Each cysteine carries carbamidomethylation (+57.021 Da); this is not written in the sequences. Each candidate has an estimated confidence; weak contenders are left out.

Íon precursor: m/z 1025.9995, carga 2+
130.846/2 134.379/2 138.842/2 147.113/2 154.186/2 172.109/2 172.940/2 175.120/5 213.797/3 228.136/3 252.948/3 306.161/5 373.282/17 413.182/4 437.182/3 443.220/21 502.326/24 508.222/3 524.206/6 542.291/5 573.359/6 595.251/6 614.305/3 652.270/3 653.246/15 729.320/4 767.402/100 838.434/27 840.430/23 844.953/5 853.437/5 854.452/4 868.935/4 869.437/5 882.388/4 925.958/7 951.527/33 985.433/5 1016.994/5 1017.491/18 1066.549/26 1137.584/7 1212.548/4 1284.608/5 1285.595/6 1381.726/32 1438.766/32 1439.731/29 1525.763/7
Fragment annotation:
- y1 +R, 175.12
- y2 +M, 306.16
- y3 +H, 443.22
- y4 +V, 542.29
- y7 +PGA, 767.40
- y8 +A, 838.43
- y9 +L, 951.53
- y10 +D, 1066.55
- y11 +A, 1137.58
- y13 +PF, 1381.73
- y15 +SG, 1525.76
- y17++ +PG, 840.43
- y18++ +G, 868.94
- y20++ +GG, 925.96
- b12, 985.43
- b15 +DLA, 1284.61
- b7-H2O, 508.22
- b8-H2O, 595.25
- b9-H2O, 652.27
- prec-H2O++, 1016.99
- prec-NH3++, 1017.49
- internal-GAV, 228.14
- y18++ iso1, 869.44
Top candidate: AEGGGPGSGPFADLAPGAVHMR
Probability correct: 0.99
Close rivals: none in contention
Modifications: none
Calculated mass: 2049.9691 Da
Precursor mass error: +7.5 ppm
Protein match: Ribonuclease P protein subunit p25 (RPP25, Q9BUL9)
Residues the ladder does not order: A1-E2, P6-G7, S8-G9, P10-F11, P16-A18

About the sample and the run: This one is from Homo sapiens. Fragmentation type: HCD.